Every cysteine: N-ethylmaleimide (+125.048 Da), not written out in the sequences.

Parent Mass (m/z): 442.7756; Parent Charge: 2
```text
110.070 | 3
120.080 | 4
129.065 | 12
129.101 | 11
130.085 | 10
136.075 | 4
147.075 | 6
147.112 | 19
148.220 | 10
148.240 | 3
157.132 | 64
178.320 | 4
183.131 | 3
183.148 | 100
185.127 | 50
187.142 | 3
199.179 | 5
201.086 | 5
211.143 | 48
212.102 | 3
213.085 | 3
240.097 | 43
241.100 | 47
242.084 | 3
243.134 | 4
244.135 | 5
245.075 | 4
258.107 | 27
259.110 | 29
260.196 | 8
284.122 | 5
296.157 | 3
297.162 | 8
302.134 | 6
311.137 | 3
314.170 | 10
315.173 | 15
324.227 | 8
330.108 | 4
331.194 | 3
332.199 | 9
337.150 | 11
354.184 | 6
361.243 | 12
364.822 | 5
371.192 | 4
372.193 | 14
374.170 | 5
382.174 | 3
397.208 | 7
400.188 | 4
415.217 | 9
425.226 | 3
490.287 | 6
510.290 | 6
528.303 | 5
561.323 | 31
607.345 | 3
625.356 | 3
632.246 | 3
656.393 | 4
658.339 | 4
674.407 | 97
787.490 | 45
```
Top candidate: PLLAETLK
P(correct): 99%
PTMs: none
Precursor mass error: -1.4 ppm
Matched intensity: 62%
Backbone bonds with an ion: 7 of 7
Observed mass: 883.537 Da
Peak annotations:
* 147.112 = y1
* 260.196 = y2
* 361.243 = y3
* 490.287 = y4
* 561.323 = y5
* 674.407 = y6
* 787.490 = y7
* 211.143 = b2
* 324.227 = b3
* 625.356 = b6
* 129.101 = y1-H2O
* 130.085 = y1-NH3
* 656.393 = y6-H2O
* 607.345 = b6-H2O
* 183.148 = a2
* 157.132 = int. LA-CO
* 185.127 = int. LA
* 201.086 = int. AE
* 284.122 = int. AET-H2O
* 296.157 = int. LAE-H2O
* 302.134 = int. AET
* 314.170 = int. LAE
* 415.217 = int. LAET

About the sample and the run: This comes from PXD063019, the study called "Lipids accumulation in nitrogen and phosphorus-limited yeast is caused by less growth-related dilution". Species in the dataset: Yarrowia lipolytica and Rhodotorula toruloides. Sample conditions: strain: IFO0880; material: cells; method: label-free data-dependent acquisition, Orbitrap Fusion Lumos. Protease used: trypsin. The data were collected using HCD fragmentation.